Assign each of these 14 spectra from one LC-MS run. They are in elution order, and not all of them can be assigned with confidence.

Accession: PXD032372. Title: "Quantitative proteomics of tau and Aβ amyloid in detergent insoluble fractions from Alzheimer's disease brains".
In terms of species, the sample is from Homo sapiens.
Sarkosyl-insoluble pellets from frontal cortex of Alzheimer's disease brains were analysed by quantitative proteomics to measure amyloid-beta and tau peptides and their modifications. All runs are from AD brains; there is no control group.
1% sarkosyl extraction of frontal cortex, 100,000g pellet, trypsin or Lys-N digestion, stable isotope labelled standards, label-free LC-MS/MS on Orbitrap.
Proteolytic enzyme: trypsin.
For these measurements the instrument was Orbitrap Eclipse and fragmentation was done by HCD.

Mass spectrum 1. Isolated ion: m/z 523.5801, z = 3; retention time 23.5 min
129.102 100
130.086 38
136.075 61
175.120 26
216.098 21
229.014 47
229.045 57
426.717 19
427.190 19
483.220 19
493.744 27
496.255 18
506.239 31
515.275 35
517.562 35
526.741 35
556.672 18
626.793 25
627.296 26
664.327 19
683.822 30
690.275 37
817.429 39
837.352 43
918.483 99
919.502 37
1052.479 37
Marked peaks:
837.352	y7
1052.479	y9
690.275	y6
526.741	y9++
683.822	y12++
175.120	y1
627.296	y11++ isotope
626.793	y11++
483.220	y8++
Putative peptide: TTNTVSKFDNN[+0.9840]GNR
How sure: uncertain
Other possibilities: TTNTVSKFDNNGN[+0.9840]R - outside chance; TTNTVSKFDN[+0.9840]NGNR - outside chance
Same sequence; the site is what is uncertain.
From protein: Protein kinase C beta type (PRKCB, P05771)

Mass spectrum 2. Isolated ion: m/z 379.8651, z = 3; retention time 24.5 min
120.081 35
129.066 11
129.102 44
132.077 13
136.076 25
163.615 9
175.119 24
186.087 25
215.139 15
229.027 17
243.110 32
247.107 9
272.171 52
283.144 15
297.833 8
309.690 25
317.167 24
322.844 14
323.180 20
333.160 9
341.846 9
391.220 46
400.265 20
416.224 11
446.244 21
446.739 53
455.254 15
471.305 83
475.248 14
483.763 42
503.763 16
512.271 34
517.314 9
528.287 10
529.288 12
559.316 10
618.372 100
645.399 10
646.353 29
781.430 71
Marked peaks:
618.372	y5
471.305	y4
781.430	y6
446.739	y7-NH3++
272.171	y2
391.220	y6++
483.763	y8++
120.081	imm F
512.271	y9++
243.110	GGQ internal
309.690	y5++
186.087	GQ internal
136.076	imm Y
175.119	y1
400.265	y3
503.763	y9-NH3++
455.254	y7++
322.844	y8+++
475.248	y8-NH3++
Putative peptide: GGGGQYFAKPR
How sure: secure
Calculated mass: 1136.5727 Da
Precursor mass error: +0.7 ppm
Matched intensity: 70%
Cleavages seen: 9 of 10
Peptide ends: one end was not made by the enzyme

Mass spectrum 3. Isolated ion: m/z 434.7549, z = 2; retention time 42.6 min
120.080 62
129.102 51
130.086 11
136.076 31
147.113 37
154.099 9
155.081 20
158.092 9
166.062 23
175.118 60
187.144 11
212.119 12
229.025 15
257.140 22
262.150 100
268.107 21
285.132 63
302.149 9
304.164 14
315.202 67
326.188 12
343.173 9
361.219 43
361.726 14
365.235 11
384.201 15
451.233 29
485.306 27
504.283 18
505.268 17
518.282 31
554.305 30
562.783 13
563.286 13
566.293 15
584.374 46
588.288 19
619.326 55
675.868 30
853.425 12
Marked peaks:
315.202	y3
285.132	b2
120.080	imm F
129.102	y1-H2O
584.374	y6
361.219	y7++
147.113	y1
554.305	b5
485.306	y5
257.140	a2
384.201	b3
130.086	y1-NH3
Putative peptide: FHVGLPAK
How sure: secure
Calculated mass: 867.4967 Da
Precursor mass error: -1.6 ppm
Matched intensity: 43%
Cleavages seen: 5 of 7
Peptide ends: one end was not made by the enzyme

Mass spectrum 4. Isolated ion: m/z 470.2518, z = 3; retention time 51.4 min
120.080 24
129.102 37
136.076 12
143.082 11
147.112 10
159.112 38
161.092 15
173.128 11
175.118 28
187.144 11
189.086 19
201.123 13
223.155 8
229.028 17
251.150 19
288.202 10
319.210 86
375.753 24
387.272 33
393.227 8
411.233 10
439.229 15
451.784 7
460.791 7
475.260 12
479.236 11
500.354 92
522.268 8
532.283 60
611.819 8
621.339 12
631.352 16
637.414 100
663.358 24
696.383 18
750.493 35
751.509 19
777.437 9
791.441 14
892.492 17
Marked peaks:
159.112	a2
175.118	y1
120.080	imm F
892.492	y8
791.441	y7
621.339	y5
393.227	y3
611.819	y11++
522.268	y4
Putative peptide: SVSDKTGLVEFAR
How sure: probable
Calculated mass: 1407.7358 Da
Precursor mass error: -1.6 ppm
Matched intensity: 17%
Cleavages seen: 7 of 12
From protein: Bifunctional purine biosynthesis protein ATIC (ATIC, P31939)
Peptide ends: one end was not made by the enzyme

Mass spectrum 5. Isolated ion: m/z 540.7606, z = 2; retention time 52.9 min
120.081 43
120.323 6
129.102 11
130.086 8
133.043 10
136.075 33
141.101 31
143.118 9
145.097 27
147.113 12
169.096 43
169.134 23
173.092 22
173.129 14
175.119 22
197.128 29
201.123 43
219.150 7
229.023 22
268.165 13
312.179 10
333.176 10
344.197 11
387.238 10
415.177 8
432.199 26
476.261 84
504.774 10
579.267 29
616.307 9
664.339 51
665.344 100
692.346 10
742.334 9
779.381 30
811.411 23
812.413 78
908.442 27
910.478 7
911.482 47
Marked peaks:
120.081	imm F
779.381	y6
579.267	y4
145.097	a2
908.442	y7
432.199	y3
173.092	b2
175.119	y1
692.346	y5
133.043	imm C(cam)
415.177	y3-NH3
Putative peptide: TAESLFPC[+57.0215]R
How sure: secure
Calculated mass: 1079.5070 Da
Precursor mass error: -0.3 ppm
Matched intensity: 25%
Cleavages seen: 6 of 8
From protein: PHD finger protein 24 (PHF24, Q9UPV7)
Peptide ends: one end was not made by the enzyme

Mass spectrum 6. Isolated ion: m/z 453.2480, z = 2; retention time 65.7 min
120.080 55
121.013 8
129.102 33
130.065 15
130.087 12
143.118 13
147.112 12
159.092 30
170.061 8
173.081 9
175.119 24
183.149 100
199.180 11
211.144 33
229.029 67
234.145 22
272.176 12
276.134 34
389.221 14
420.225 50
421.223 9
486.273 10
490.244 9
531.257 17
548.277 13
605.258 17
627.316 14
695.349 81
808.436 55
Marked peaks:
183.149	a2
695.349	y5
808.436	y6
120.080	imm F
420.225	y3
276.134	FQ internal
129.102	y1-H2O
211.144	b2
159.092	imm W
234.145	y2
531.257	y4-NH3
389.221	LFQ internal
548.277	y4
147.112	y1
130.087	y1-NH3
486.273	b4
Putative peptide: PLFQWSK
How sure: secure
Calculated mass: 904.4807 Da
Precursor mass error: +0.8 ppm
Matched intensity: 73%
Cleavages seen: 6 of 6
From protein: Serine/threonine-protein kinase 32C (STK32C, Q86UX6)

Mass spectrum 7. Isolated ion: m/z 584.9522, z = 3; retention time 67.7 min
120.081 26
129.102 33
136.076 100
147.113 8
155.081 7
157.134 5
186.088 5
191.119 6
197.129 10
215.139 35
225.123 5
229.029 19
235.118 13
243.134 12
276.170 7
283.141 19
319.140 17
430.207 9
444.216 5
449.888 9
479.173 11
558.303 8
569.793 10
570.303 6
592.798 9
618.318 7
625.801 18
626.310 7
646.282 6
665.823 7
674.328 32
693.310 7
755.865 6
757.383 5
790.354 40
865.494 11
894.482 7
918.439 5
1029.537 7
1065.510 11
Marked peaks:
136.076	imm Y
790.354	y6
215.139	a2
674.328	y11++
120.081	imm F
283.141	PGQ internal
625.801	y10++
319.140	y2
243.134	b2
479.173	y3
1065.510	y8
449.888	y11+++
430.207	PGQF internal
558.303	PGQFK internal
693.310	y5
276.170	FK internal
155.081	PG internal
665.823	y11-NH3++
755.865	y12++
186.088	GQ internal
918.439	y7
225.123	b2-H2O
Putative peptide: ELYPGQFKPTIC[+57.0215]HY
How sure: secure
Calculated mass: 1751.8341 Da
Precursor mass error: +0.4 ppm
Matched intensity: 70%
Cleavages seen: 9 of 13
From protein: NAD-dependent protein deacetylase sirtuin-2 (SIRT2, Q8IXJ6)
Peptide ends: one end was not made by the enzyme

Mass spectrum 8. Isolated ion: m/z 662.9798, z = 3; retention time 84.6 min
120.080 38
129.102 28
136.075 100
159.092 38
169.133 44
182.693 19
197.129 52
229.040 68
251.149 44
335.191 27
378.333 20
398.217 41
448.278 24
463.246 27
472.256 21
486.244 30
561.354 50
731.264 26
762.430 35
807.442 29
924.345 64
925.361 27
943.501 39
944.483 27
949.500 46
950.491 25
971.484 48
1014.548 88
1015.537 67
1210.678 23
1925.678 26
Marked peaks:
136.075	imm Y
924.345	b7
561.354	y5
949.500	y8
159.092	y3-H2O++
129.102	y1-H2O
335.191	y3
448.278	y4
Putative peptide: YRC[+57.0215]EADELDSWLLSTK selected as M+1
How sure: probable
Calculated mass: 1984.9200 Da
Matched intensity: 30%
Cleavages seen: 5 of 15
From protein: Nesprin-1 (SYNE1, Q8NF91)

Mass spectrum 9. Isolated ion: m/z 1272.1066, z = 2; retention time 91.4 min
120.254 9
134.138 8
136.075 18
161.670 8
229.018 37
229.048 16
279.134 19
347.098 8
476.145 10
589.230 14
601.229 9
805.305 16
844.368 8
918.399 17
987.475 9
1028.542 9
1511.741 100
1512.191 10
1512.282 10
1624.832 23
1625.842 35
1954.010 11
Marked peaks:
1511.741	y13
1625.842	y14 isotope
1624.832	y14
918.399	b8
805.305	b7
589.230	b5
1954.010	y17
476.145	b4
1028.542	y9
347.098	b3
Putative peptide: AC[+57.0215]DELTDILPEQEQQGLQEAVR selected as M+1
How sure: probable
Calculated mass: 2541.2017 Da
Matched intensity: 60%
Cleavages seen: 7 of 21
From protein: Nesprin-1 (SYNE1, Q8NF91)

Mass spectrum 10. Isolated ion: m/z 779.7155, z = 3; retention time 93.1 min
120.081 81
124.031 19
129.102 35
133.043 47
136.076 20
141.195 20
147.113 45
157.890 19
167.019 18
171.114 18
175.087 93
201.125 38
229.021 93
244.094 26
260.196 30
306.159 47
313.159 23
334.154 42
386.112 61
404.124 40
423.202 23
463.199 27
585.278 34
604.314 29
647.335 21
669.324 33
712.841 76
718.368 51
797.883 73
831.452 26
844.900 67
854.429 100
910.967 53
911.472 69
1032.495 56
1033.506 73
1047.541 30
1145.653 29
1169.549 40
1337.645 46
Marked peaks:
854.429	y17++
712.841	y14++
797.883	y16++
911.472	y18++ isotope
386.112	b3-H2O
910.967	y18++
718.368	y7
133.043	imm C(cam)
1337.645	y13
147.113	y1
1169.549	y11
404.124	b3
129.102	y1-H2O
585.278	y11++
669.324	y13++
1047.541	y20++
260.196	y2
244.094	b2
831.452	y8
647.335	y6
171.114	AV internal
Putative peptide: ENC[+57.0215]LILAVSPANSDLANSDALK + a sodium ion in place of a proton (+21.982 Da) (site open)
How sure: probable
From protein: Dynamin-1 (DNM1, Q05193)

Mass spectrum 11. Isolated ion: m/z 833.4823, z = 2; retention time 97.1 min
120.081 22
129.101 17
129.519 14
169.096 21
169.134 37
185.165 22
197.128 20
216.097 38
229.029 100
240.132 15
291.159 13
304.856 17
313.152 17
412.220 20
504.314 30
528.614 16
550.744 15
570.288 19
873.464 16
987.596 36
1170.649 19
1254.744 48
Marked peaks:
1254.744	y12
216.097	b2
987.596	y9
504.314	y4
120.081	imm F
412.220	b4
313.152	b3
129.101	y1-H2O
Putative peptide: SQPVPAVPVSSIPLFK
How sure: probable
Calculated mass: 1664.9501 Da
Precursor mass error: -0.1 ppm
Matched intensity: 40%
Cleavages seen: 5 of 15
From protein: NGFI-A-binding protein 2 (NAB2, Q15742)
Peptide ends: one end was not made by the enzyme

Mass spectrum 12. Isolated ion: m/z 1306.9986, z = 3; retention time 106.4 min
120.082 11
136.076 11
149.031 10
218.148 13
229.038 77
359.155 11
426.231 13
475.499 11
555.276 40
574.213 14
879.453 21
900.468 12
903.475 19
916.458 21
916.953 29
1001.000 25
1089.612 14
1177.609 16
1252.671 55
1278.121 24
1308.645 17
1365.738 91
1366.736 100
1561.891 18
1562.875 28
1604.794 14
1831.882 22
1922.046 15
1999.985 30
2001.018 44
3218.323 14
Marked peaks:
1366.736	b12 isotope
1365.738	b12
1252.671	b11
555.276	PVTQE internal
1999.985	y18
916.953	y16++ isotope
1831.882	y16
879.453	b8
916.458	y16++
903.475	y8
1561.891	b14
574.213	PMTED internal
1604.794	y29-H2O++
1089.612	b10
218.148	y2
426.231	PVTQ internal
359.155	TQE internal
136.076	imm Y
Putative peptide: LTLLHN[+0.9840]GEPLYIPVTQEPAPMTEDLLEEQSEVLAK
How sure: favoured

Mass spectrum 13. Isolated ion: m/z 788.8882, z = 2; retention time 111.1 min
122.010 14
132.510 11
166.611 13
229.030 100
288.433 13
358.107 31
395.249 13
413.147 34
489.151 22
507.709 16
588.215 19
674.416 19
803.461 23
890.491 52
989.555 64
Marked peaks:
989.555	y9
890.491	y8
358.107	b3
803.461	y7
489.151	b4
588.215	b5
674.416	y6
Putative peptide: C[+39.9949]VDMVVSELTATIR
How sure: uncertain

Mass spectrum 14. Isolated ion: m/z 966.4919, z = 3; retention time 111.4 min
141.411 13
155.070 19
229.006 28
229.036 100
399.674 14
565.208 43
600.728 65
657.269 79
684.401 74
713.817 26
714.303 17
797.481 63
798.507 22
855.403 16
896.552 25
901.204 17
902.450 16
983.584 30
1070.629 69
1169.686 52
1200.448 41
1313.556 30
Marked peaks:
684.401	y6
1070.629	y10
797.481	y7
1169.686	y11
1200.448	b11
983.584	y9
896.552	y8
Putative peptide: C[+57.0215]FGAM[+15.9949]C[+57.0215]SLDAAIISTLVSSVLPVELAR selected as M+1
How sure: probable
Calculated mass: 2895.4544 Da
Matched intensity: 41%
Cleavages seen: 7 of 26
From protein: NCK-interacting protein with SH3 domain (NCKIPSD, Q9NZQ3)